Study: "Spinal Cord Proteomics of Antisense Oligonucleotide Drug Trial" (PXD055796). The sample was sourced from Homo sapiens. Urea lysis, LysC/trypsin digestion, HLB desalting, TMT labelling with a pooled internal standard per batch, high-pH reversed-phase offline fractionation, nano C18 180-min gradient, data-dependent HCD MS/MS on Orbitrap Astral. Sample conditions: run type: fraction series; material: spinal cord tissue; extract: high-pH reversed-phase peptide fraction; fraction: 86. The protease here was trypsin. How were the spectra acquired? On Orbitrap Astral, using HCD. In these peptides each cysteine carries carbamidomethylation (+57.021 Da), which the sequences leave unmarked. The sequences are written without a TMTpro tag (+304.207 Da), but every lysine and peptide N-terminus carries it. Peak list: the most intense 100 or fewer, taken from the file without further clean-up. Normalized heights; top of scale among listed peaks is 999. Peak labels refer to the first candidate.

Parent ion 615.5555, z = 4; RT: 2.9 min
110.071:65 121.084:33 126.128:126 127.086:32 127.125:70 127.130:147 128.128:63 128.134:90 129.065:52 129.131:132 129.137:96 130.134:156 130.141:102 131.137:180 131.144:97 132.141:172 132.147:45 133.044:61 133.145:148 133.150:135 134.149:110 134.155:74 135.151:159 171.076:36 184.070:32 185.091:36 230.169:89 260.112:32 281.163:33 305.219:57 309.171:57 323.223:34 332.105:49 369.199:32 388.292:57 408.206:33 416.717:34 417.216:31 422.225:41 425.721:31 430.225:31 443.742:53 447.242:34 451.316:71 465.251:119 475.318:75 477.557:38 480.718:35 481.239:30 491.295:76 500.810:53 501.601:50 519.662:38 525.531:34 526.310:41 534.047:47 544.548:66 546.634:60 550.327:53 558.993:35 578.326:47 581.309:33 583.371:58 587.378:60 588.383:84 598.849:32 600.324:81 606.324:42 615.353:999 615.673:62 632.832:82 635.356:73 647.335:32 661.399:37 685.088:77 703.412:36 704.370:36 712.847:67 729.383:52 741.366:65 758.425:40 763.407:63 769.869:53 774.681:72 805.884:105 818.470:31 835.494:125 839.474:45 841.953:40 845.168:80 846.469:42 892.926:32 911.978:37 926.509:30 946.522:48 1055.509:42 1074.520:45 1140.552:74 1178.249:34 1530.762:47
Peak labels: 451.316 y1 +K, 588.383 y2 +H, 818.470 y4 +ET, 946.522 y5 +Q, 632.832 y8²⁺ +GNF, 422.225 y8³⁺, 712.847 y9²⁺ +C, 741.366 y10²⁺ +G, 769.869 y11²⁺ +G, 491.295 b1 +W, 578.326 b2 +S, 635.356 b3 +G, 763.407 b4 +Q, 465.251 y5-NH3²⁺, 550.327 a2, 332.105 internal-CGN, 110.071 imm. H, 133.044 imm. C(cam), 126.128 tag reporter, 127.125 tag reporter, 127.130 tag reporter, 128.128 tag reporter, 128.134 tag reporter, 129.131 tag reporter, 129.137 tag reporter, 130.134 tag reporter, 130.141 tag reporter, 131.137 tag reporter, 131.144 tag reporter, 132.141 tag reporter, 132.147 tag reporter, 133.145 tag reporter, 133.150 tag reporter, 134.149 tag reporter, 134.155 tag reporter, 135.151 tag reporter
Best match: WSGQSAGGCGNFQETHK, probability 0.99
Calculated monoisotopic mass: 2458.1945 Da; Mass error: -0.6 ppm; Explained intensity: 45%; Bond coverage: 12 of 16; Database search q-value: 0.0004; Protein match: Calpain-7 (CAPN7, Q9Y6W3); Location: 696-712; Organism: Homo sapiens